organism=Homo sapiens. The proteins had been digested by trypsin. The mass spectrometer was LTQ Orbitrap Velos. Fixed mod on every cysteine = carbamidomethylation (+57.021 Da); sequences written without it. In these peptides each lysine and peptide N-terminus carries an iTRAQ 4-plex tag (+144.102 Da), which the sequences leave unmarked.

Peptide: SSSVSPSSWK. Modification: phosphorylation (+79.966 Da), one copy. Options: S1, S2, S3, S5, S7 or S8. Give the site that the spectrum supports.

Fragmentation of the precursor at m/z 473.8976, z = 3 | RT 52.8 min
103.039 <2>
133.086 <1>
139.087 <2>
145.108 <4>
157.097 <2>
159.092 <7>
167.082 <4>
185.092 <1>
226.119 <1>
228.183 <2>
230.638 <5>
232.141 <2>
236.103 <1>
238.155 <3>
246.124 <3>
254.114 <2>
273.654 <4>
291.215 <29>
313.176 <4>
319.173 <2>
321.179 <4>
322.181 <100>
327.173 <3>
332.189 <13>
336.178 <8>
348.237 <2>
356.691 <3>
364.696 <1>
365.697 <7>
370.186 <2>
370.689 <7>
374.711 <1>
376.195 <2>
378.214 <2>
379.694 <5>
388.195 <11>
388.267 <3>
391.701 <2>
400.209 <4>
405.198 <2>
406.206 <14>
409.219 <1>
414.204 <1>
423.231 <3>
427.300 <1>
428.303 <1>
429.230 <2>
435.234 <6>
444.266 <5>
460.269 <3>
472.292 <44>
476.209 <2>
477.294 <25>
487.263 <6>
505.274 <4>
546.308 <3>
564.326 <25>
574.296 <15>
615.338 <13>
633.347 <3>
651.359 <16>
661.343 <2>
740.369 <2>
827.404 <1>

Modification at S5 explains b3 at 406.206 and b4 at 505.274; modification at S3 does not. y5++ at 374.711 and y4 at 651.359 can be matched with the modification on S5, but not with it on S7. b2 at 319.173, b3 at 406.206 and b4 at 505.274 will fit S5 but will not fit S2. Position of the modification: S5. Written out: SSSVS(ph)PSSWK.

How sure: 0.99
Labelled peaks:
intact tag: 145.108
W immonium: 159.092
y2-NH3++: 230.638
b1: 232.141
y1: 291.215
b2: 319.173
y5++: 374.711
a3: 378.214
b3-H2O: 388.195
b3: 406.206
y6-H3PO4++: 409.219
y2-NH3: 460.269
y2: 477.294
b4-H2O: 487.263
b4: 505.274
y3: 564.326
b5-H3PO4: 574.296
y4-H2O: 633.347
y4: 651.359